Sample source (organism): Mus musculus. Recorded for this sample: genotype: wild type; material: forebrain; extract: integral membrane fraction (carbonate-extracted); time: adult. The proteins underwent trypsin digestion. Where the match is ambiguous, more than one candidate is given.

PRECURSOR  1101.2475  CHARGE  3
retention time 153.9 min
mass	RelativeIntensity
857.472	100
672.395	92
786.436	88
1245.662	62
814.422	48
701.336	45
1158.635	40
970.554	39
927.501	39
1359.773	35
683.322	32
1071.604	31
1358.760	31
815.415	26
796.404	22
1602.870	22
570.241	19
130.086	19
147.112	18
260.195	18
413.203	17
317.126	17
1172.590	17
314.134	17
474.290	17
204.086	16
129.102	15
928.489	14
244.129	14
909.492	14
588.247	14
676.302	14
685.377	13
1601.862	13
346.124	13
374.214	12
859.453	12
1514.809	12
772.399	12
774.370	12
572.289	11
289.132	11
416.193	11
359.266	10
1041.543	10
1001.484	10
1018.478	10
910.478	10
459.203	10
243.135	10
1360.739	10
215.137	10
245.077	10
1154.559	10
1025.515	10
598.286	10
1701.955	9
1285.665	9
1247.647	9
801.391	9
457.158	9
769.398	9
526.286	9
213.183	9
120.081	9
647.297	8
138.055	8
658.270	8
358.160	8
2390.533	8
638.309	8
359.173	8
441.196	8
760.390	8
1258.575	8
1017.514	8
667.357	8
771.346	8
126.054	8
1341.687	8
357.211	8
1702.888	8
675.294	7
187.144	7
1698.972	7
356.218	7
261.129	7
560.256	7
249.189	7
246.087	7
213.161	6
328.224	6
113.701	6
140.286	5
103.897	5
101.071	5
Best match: LEDETLLINMIC(+57.02)GVVSGVISSTIANPTDVLK [confident]
Calculated mass: 3300.7197 Da; Intensity explained: 70%; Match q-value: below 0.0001; Organism: Mus musculus
Marked peaks:
y1+ +K 147.112
y2+ +L 260.195
y3+ +V 359.266
y4+ +D 474.290
y6+ +PT 672.395
y7+ +N 786.436
y8+ +A 857.472
y9+ +I 970.554
y10+ +T 1071.604
y11+ +S 1158.635
y12+ +S 1245.662
y13+ +I 1358.760
y16+ +SGV 1601.862
b2+ +LE 243.135
b3+ +D 358.160
b5+ +ET 588.247
b6+ +L 701.336
b7+ +L 814.422
b8+ +I 927.501
b9+ +N 1041.543
b10+ +M 1172.590
b11+ +I 1285.665
y1-H2O+ 129.102
y1-NH3+ 130.086
y7-NH3+ 769.398
b5-H2O+ 570.241
b6-H2O+ 683.322
b7-H2O+ 796.404
b8-H2O+ 909.492
b10-H2O+ 1154.559
a2+ 215.137
a5+ 560.256
int. VI 213.161
int. VSG 244.129
int. ED 245.077
int. PTD 314.134
int. C(+57.02)GV 317.126
int. TLL 328.224
int. DET 346.124
int. SGVI 357.211
int. INM 359.173
int. PTDV 413.203
int. C(+57.02)GVV 416.193
int. PTDVL 526.286
y13+ isotope 1359.773
y16+ isotope 1602.870